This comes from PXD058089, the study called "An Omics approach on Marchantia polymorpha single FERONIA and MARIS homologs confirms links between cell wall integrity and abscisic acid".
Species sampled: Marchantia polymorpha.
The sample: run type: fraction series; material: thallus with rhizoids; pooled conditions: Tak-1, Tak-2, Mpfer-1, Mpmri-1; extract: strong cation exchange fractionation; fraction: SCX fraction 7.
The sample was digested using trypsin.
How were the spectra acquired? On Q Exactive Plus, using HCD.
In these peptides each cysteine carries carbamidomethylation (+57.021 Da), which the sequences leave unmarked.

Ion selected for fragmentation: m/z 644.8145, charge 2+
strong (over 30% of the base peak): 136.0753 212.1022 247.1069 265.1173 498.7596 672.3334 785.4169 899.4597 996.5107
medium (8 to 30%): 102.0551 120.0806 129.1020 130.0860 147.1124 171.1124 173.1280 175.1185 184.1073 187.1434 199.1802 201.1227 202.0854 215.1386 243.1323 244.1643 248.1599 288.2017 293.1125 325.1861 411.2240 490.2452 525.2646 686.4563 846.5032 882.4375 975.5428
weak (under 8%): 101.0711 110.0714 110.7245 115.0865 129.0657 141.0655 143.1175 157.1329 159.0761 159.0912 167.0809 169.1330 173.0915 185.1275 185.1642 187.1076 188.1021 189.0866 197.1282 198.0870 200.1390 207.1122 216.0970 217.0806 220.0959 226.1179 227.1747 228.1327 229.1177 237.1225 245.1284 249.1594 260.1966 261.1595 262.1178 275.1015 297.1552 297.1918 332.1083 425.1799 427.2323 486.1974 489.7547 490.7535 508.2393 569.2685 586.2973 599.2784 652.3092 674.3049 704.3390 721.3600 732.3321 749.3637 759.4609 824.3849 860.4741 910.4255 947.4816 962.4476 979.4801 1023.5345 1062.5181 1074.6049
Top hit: EYPNLFNYTK
Assignment confidence: 99%
Chemical formula: C61H85N13O18
Calculated mass: 1287.6136 Da
From protein: GST C-terminal domain-containing protein (AXG93_369s1470, A0A176VTV8)
Position in protein: 316-325
What each peak is: 102.0551 -> a1, 120.0806 -> F immonium, 129.1020 -> y1-H2O, 130.0860 -> y1-NH3, 136.0753 -> Y immonium, 147.1124 -> y1, 184.1073 -> int PN-CO, 200.1390 -> int NL-CO, 212.1022 -> int PN, 228.1327 -> int NL, 248.1599 -> y2, 261.1595 -> int LF, 262.1178 -> int FN, 265.1173 -> a2, 275.1015 -> b2-H2O, 293.1125 -> b2, 325.1861 -> int PNL, 411.2240 -> y3, 425.1799 -> int FNY, 486.1974 -> b4-H2O, 489.7547 -> y8-H2O²⁺, 490.2452 -> y8-NH3²⁺, 498.7596 -> y8²⁺, 508.2393 -> y4-NH3, 525.2646 -> y4, 586.2973 -> int PNLFN, 599.2784 -> b5-H2O, 672.3334 -> y5, 749.3637 -> int PNLFNY, 785.4169 -> y6, 882.4375 -> y7-NH3, 899.4597 -> y7, 979.4801 -> y8-NH3, 996.5107 -> y8